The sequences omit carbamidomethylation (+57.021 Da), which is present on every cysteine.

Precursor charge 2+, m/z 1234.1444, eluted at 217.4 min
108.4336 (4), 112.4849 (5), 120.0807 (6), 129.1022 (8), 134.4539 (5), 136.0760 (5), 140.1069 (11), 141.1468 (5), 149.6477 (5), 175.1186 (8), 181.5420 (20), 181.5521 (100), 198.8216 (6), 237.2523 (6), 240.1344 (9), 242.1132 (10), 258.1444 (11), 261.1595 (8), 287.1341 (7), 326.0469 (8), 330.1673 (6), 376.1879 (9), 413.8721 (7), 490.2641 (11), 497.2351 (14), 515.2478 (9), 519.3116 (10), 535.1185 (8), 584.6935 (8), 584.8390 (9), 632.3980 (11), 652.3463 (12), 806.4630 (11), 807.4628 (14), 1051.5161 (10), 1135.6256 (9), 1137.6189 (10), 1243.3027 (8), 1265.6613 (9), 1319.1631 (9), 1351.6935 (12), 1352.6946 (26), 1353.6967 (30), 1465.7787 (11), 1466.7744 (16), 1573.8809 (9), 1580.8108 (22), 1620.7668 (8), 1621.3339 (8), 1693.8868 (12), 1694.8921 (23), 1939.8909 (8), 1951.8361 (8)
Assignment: LGSAADFLLDISETDLSSLTASIK (90%)
Chemical formula: C108H179N25O40; Calculated mass: 2466.2741 Da; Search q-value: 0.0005; Protein: Filamin-B (FLNB, O75369); Measured neutral mass: 2466.274 Da
Fragment matches: [(120.0807, "Imm-F"), (129.1022, "y1-H2O"), (240.1344, "b3-H2O"), (258.1444, "b3"), (497.2351, "b6-H2O"), (515.2478, "b6"), (519.3116, "y5"), (632.3980, "y6"), (806.4630, "y8"), (1135.6256, "y11"), (1351.6935, "y13")]

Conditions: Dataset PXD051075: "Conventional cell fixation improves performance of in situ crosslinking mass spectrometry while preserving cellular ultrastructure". Species in the dataset: Escherichia coli and Homo sapiens. Sample details: strain: A549; material: cells; treatment: 4% formaldehyde fixation; dose: 1 mM labeling reagent; time: 30 min labeling; medium: Ham's F-12K with 10% FBS. Proteins were subjected to digestion with trypsin. Instrument: Orbitrap Eclipse, HCD.